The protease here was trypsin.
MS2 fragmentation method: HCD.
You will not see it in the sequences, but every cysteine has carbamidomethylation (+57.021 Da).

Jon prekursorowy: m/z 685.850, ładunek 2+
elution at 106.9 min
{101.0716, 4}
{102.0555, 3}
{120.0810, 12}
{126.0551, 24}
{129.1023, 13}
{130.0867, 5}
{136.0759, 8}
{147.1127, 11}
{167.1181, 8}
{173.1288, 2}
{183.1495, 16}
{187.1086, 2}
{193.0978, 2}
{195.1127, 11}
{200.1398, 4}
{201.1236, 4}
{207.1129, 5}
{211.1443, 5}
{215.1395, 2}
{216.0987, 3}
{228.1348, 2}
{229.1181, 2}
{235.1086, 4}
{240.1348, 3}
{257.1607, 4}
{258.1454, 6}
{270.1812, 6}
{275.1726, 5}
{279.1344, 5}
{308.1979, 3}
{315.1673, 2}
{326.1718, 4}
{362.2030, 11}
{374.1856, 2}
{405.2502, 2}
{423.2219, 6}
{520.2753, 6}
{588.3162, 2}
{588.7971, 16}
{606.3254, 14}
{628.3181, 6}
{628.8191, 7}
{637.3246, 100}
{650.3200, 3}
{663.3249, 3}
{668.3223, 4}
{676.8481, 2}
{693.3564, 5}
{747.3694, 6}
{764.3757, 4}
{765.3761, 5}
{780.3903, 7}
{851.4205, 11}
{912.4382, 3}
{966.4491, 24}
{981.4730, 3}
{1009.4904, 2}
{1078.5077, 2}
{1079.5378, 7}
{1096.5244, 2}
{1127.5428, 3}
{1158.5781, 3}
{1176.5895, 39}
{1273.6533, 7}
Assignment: PPPIDASSPFSQK
Est. probability: 0.99
Mods: none; Monoisotopic mass: 1369.6878 Da; Intensity explained: 82%; Neutral mass: 1369.685 Da; Peptide ends: one end was not made by the enzyme; Residues whose order the peaks leave open: P9-F10
Peak annotations: {"637.32": "y12++", "1176.59": "y11", "966.45": "y9", "588.80": "y11++", "183.15": "internal-PI-CO", "606.33": "y5", "129.10": "y1-H2O", "120.08": "immonium F", "195.11": "b2", "362.20": "y3", "147.11": "y1", "851.42": "y8", "167.12": "a2", "628.82": "y12-NH3++", "1079.54": "y10", "1273.65": "y12", "780.39": "y7", "423.22": "internal-PPID", "520.28": "b5", "258.15": "y2-NH3", "747.37": "b8-H2O", "628.32": "y12-H2O++", "130.09": "y1-NH3", "207.11": "internal-FS-CO", "765.38": "b8", "211.14": "internal-PI", "693.36": "y6", "275.17": "y2", "235.11": "internal-FS", "326.17": "internal-PID", "101.07": "immonium Q", "201.12": "internal-ID-CO", "257.16": "y2-H2O", "1158.58": "y11-H2O", "216.10": "internal-SQ", "308.20": "internal-PPI", "1078.51": "b11-H2O", "1009.49": "b10", "1096.52": "b11", "405.25": "b4", "588.32": "y5-H2O", "676.85": "precursor-H2O++", "229.12": "internal-ID"}